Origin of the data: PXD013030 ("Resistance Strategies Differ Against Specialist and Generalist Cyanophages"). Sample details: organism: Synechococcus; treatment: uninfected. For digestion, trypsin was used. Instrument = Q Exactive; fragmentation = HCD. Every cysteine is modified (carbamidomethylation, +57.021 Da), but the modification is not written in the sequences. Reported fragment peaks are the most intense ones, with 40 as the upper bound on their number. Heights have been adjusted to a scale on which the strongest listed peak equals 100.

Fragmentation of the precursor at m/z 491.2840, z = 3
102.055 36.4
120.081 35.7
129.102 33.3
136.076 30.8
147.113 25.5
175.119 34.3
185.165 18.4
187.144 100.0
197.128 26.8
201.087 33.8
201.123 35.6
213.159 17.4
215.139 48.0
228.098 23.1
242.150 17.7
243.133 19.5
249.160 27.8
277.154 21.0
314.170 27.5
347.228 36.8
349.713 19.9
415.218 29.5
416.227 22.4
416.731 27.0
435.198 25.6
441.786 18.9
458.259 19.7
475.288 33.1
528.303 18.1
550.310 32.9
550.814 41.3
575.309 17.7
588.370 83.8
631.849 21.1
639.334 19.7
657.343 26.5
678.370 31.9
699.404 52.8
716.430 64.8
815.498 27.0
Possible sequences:
* TLAELEVQLQSLK (0.99)
Share of listed intensity explained: 65%; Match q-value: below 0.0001; Order not fixed by the main ion series: T1-L2, A3-E4, S11-L12
What each peak is: y1 +K 147.113, y3 +SL 347.228, y4 +Q 475.288, y5 +L 588.370, y6 +Q 716.430, y7 +V 815.498, b2 +TL 215.139, b4 +AE 415.218, b5 +L 528.303, b6 +E 657.343, y1-H2O 129.102, y4-NH3 458.259, y6-NH3 699.404, y6-H2O++ 349.713, b2-H2O 197.128, b6-H2O 639.334, a2 187.144, internal AE 201.087, internal SL 201.123, internal QL 242.150, internal EL 243.133, internal LAE 314.170, E immonium 102.055